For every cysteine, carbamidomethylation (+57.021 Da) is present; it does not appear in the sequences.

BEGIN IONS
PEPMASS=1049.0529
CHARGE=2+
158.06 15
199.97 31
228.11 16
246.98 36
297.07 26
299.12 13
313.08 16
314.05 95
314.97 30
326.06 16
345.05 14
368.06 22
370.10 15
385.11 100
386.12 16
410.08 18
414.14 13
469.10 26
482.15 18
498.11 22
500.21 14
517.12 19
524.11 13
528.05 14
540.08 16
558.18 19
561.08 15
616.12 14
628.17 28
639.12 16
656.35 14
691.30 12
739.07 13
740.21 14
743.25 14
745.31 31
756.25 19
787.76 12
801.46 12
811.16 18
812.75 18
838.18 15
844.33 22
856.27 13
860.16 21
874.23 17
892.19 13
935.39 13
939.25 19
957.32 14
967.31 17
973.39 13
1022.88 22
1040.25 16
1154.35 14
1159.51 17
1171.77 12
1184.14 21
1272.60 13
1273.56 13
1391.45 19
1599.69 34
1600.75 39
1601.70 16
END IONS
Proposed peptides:
#1 NAQALPTENWQVEVTGLVK (0.99)
Elemental formula: C93H149N25O30 | Share of listed intensity explained: 40% | Bonds covered: 9 of 18 | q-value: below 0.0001 | Protein match: Oxidoreductase, molybdopterin binding (Tery_0060, Q11AA1) | Residues: 107-125 | Organism: Trichodesmium erythraeum | Stretches of unproven order: N1-Q3, P6-E8, W10-Q11, T15-K19
Explained peaks: 158.06 is a_2, 228.11 is y_2-H2O, 297.07 is b_3-NH3, 314.05 is b_3, 368.06 is b_4-NH3, 385.11 is b_4, 386.12 is b_4 isotope, 498.11 is b_5, 500.21 is y_5-NH3, 517.12 is y_5, 616.12 is y_6, 745.31 is y_7, 844.33 is y_8, 939.25 is b_9, 1272.60 is y_11, 1273.56 is y_11 isotope, 1599.69 is y_14, 1600.75 is y_14 isotope

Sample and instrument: Species sampled: Trichodesmium erythraeum IMS101. enzyme=trypsin. Recorded on Orbitrap Fusion. Fragment m/z values are accurate only to about 0.5.